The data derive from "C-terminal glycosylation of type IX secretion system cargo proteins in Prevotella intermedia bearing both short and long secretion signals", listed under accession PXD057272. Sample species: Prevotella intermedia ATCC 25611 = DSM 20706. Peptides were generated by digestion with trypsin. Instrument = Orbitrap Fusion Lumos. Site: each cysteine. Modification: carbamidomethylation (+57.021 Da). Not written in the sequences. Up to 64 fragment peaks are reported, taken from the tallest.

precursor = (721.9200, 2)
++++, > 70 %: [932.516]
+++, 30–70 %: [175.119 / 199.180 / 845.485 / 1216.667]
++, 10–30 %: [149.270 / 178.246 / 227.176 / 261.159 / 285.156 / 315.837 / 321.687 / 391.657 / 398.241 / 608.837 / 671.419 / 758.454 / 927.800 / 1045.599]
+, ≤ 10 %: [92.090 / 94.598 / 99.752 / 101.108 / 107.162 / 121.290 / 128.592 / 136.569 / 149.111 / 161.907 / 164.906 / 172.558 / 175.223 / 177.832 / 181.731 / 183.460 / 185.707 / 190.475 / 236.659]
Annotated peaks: y1+ +R 175.119 | y6+ 671.419 | y7+ +S 758.454 | y8+ +S 845.485 | y9+ +S 932.516 | y10+ +L 1045.599 | y12+ +GN 1216.667 | y12++ 608.837 | b2+ +LL 227.176 | b4+ +GN 398.241 | a2+ 199.180 | int(LGN) 285.156 | imm K 101.108
Plausible peptides:
#1 LLGNLSSSSAPLKR	99%
Mods: none
Formula: C62H111N19O20
Calculated monoisotopic mass: 1441.8253 Da
Matched intensity: 64%
Bond coverage: 7 of 13
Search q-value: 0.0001
Precursor neutral mass: 1441.825 Da
Order not shown by the fragments: G3-N4, S9-K13